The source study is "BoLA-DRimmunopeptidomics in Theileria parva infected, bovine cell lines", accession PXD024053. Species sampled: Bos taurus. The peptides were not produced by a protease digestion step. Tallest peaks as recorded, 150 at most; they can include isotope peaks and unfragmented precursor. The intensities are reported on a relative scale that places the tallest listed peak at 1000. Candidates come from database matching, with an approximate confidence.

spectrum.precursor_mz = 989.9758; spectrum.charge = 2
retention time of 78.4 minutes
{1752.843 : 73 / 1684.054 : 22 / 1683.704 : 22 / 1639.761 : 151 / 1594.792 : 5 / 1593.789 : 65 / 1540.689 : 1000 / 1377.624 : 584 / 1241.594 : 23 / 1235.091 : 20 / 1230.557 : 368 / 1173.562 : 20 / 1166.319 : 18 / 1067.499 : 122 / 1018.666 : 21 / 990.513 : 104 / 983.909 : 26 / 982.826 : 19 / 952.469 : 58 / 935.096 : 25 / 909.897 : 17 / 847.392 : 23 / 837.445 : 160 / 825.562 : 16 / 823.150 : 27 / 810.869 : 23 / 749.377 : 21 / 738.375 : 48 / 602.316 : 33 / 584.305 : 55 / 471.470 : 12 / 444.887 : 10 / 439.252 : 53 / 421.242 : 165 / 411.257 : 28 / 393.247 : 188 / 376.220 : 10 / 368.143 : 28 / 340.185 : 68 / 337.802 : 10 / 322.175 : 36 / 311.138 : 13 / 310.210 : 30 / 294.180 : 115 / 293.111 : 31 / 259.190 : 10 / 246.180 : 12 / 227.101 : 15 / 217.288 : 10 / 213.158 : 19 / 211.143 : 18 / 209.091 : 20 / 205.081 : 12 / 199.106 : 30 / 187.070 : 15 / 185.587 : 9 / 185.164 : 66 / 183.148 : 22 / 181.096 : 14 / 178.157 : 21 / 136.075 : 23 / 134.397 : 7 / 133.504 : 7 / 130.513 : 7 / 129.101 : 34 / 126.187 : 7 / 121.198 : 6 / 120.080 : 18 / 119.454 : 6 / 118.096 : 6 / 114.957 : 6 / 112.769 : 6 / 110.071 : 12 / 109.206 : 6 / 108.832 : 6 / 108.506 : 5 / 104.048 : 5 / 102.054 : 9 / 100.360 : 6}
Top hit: EPLVYFYDDVRTLYEG
Probability: 0.99
Elemental formula: C93H131N19O29
Error: +0.5 ppm
Explained intensity: 78%
Bonds covered: 11 of 15
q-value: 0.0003
From protein: Long-chain-fatty-acid--CoA ligase (ACSL1, A0AAA9TPD6)
Species: Bos taurus
Residues the ladder does not order: E1-P2, R11-L13, E15-G16
What each peak is: a1 at 102.054; F immonium at 120.080; Y immonium at 136.075; int PL-CO at 183.148; int LV-CO at 185.164; y2-H2O at 187.070; a2 at 199.106; y2 at 205.081; b2-H2O at 209.091; int PL at 211.143; int LV at 213.158; b2 at 227.101; int YE at 293.111; int PLV at 310.210; int YF at 311.138; b3-H2O at 322.175; b3 at 340.185; y3 at 368.143; int LVY at 376.220; a4 at 411.257; b4-H2O at 421.242; b4 at 439.252; b5-H2O at 584.305; b5 at 602.316; y6 at 738.375; b6 at 749.377; y7 at 837.445; y8 at 952.469; y9 at 1067.499; y10 at 1230.557; y11 at 1377.624; y12 at 1540.689; b13-H2O at 1593.789; b13-H2O isotope at 1594.792; y13 at 1639.761; y14 at 1752.843